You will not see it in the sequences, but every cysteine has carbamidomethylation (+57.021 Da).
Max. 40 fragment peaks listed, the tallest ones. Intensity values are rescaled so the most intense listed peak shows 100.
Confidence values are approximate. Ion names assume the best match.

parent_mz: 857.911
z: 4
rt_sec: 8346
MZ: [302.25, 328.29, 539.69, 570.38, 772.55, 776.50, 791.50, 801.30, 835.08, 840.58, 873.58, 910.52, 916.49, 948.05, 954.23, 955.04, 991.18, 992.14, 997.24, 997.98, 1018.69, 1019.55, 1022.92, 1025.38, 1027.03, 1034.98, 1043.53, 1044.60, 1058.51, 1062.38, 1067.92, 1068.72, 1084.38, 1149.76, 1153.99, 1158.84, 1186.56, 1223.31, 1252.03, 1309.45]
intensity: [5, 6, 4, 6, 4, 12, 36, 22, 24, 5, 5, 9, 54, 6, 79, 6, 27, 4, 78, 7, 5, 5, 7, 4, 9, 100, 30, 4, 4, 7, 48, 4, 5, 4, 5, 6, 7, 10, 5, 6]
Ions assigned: 302.25 -> y2 | 539.69 -> y9++ | 1149.76 -> y10 | 791.50 -> y21+++ | 835.08 -> y22+++ | 916.49 -> y24+++ | 954.23 -> y25+++ | 997.24 -> y26+++ | 1034.98 -> y27+++ | 1067.92 -> y28+++ | 328.29 -> b3 | 570.38 -> b5 | 1058.51 -> b9 | 1043.53 -> b28+++ | 991.18 -> y26-H2O+++ or y26-NH3+++
Candidates, best first:
#1 DIVLELEDMGFDIEASHHEVAPGQHEIDFK(+8.01) 90%
PTMs: a heavy SILAC label on K30 | Molecular formula: C145[13C]6H226N36[15N]2O51S | Monoisotopic mass: 3427.6122 Da | Share of listed intensity explained: 75% | Bond coverage: 10 of 29 | Order taken from the database: D1-I2, E7-D8, G10-V20, P22-D28, F29-K30

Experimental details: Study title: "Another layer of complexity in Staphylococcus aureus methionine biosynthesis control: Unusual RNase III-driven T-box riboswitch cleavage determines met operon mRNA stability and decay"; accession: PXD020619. The sample was taken from Staphylococcus aureus subsp. aureus str. Newman. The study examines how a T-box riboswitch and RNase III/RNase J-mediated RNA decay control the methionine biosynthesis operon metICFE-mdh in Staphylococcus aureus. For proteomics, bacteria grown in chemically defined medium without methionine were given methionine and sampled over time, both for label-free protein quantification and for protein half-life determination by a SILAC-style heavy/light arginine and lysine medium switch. Digestion of the proteins employed trypsin. Tandem mass spectra were obtained by CID. Fragment tolerance: 0.5 m/z.